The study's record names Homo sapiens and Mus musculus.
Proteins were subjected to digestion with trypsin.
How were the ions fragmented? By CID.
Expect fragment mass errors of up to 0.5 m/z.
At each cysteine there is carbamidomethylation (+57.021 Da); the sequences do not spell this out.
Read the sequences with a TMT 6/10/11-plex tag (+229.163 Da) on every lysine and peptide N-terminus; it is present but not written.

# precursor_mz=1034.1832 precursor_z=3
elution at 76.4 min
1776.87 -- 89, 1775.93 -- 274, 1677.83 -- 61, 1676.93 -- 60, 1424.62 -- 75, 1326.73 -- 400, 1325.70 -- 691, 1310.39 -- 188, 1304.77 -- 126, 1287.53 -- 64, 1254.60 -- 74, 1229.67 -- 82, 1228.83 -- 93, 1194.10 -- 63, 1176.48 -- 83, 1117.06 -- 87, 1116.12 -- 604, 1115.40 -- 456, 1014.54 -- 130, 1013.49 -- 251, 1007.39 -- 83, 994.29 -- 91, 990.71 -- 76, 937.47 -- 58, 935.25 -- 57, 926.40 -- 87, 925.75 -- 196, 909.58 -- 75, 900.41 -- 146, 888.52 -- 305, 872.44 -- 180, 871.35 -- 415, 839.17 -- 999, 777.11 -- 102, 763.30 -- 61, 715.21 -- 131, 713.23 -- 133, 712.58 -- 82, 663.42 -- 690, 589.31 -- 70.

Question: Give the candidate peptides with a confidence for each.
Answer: NEELGQLYQDQEVPKPEYWGGY - 0.99

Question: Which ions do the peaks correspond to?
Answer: y9++ 663.42, y10++ 713.23, b4+ 715.21, b12++ 839.17, y7+ 871.35, y7+ 13C 872.44, b13++ 888.52, b6+ 900.41, b7+ 1013.49, b7+ 13C 1014.54, b15++ 1115.40, b8+ 1176.48, b17++ or y8+ 1228.83, b9-NH3+ 1287.53, b9+ 1304.77, b18++ 1310.39, y9+ 1325.70, y9+ 13C 1326.73, y10+ 1424.62, b12+ 1676.93, b12+ 13C 1677.83, b13+ 1775.93, b13+ 13C 1776.87

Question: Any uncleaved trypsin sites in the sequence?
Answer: There are none.

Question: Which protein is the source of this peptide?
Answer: Pyridoxine-5'-phosphate oxidase (Pnpo, Q91XF0, Mus musculus), residues 188 to 209.

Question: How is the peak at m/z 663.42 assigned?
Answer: The ion observed at m/z 663.42 is y9++. It represents the last 9 residues (PKPEYWGGY), charge 2+.